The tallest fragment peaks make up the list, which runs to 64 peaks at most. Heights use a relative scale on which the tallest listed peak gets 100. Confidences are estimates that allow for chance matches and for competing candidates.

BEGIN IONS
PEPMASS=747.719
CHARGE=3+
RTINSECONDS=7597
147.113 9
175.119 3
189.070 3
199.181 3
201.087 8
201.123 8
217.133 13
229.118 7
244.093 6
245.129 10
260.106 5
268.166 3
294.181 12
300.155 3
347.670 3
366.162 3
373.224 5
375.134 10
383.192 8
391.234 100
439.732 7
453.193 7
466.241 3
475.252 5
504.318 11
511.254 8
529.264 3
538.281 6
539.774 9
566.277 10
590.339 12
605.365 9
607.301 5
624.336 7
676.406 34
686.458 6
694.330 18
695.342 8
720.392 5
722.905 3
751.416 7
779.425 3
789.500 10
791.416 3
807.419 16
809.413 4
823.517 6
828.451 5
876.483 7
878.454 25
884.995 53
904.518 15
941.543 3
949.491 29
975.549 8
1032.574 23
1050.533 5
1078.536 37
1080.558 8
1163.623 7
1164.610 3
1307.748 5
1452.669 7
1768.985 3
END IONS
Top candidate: SPMHIQLAAEMGADIATIPFK
Posterior probability: 0.70
Other candidates: SPMHIQIAAEMGADIATIPFK 0.25
The sequence fits with Ile and with Leu.
Neutral mass: 2240.135 Da
Interpreted peaks (best match): 391.234 y3, 1078.536 b10, 676.406 y6, 949.491 b9, 878.454 b8, 1032.574 y10, 694.330 b6, 807.419 b7, 904.518 y8, 217.133 internal PF-CO, 294.181 y2, 504.318 y4, 789.500 y7, 245.129 internal PF, 375.134 internal MGAD, 566.277 b5, 605.365 y5, 539.774 b10++, 147.113 y1, 201.087 internal AE, 975.549 y9, 1163.623 y11, 439.732 b8++, 453.193 b4, 229.118 internal DI, 1452.669 b14, 538.281 a5, 244.093 internal GAD, 607.301 internal PMHIQ, 373.224 y3-H2O, 260.106 internal MGA, 475.252 b9++, 189.070 internal MG, 300.155 internal ADI, 779.425 a7, 347.670 b6++, 366.162 internal PMH, 466.241 b9-H2O++
Likely co-fragmented peptide: LSNGFEVISYIPGIGHNLQEHSVVLIR, charge 4, m/z 748.66; its peaks: 175.119 y1, 201.123 b2, 686.458 y6, 823.517 y7, 1307.748 y11, 1768.985 y16

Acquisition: Conditions of this sample: organism: Bdellovibrio bacteriovorus; material: cells; extract: whole cell extract; method: Q Exactive, HCD, 120 min gradient. Peptides were generated by digestion with trypsin. Fragmentation technique: HCD.